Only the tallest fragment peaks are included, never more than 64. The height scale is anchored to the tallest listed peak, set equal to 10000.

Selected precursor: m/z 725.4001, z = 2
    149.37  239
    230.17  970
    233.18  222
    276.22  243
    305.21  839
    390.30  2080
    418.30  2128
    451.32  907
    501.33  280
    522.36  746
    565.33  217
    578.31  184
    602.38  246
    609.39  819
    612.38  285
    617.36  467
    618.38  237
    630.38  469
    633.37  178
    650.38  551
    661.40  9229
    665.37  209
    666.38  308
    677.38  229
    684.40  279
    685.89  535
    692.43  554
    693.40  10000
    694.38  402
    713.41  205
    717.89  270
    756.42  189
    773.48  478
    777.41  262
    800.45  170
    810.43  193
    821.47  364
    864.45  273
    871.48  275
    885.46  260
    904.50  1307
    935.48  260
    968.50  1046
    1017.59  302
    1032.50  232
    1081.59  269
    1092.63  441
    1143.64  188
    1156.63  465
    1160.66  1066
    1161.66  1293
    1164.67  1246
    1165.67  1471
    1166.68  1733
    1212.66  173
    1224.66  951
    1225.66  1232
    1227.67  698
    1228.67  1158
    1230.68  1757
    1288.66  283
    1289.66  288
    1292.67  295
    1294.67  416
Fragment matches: 451.32 is y(1); 522.36 is y(2); 609.39 is y(3); 756.42 is y(4); 885.46 is y(5); 1032.50 is y(6); 418.30 is b(1); 565.33 is b(2); 694.38 is b(3); 692.43 is y(4)-CH4SO; 821.47 is y(5)-CH4SO; 968.50 is y(6)-CH4SO; 501.33 is b(2)-CH4SO; 630.38 is b(3)-CH4SO; 777.41 is b(4)-CH4SO; 864.45 is b(5)-CH4SO; 935.48 is b(6)-CH4SO; 390.30 is a(1); 666.38 is a(3); 693.40 is prec-CH4SO++; 305.21 is intact tag
Possible identities:
1) [TMTpro]-IM[Oxidation]EM[Oxidation]SAK[TMTpro]: 90%
Theoretical neutral mass: 1448.7864 Da; Precursor error: -0.5 ppm; Matched intensity: 41%; Bond coverage: 6 of 6; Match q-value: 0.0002; Taxon: Homo sapiens

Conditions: Source organism: Homo sapiens. Cell pellets lysed in NP-40 buffer with protease and phosphatase inhibitors; 50 µg protein trypsin-digested, TMTpro labelled, fractionated, and analysed on an Orbitrap Fusion Lumos with MS2 acquisition. Sample details: strain: GSC456; material: glioblastoma stem cells; health: glioblastoma; fraction: 04. Protein digestion was performed with trypsin. Data were collected with HCD fragmentation on Orbitrap Fusion Lumos.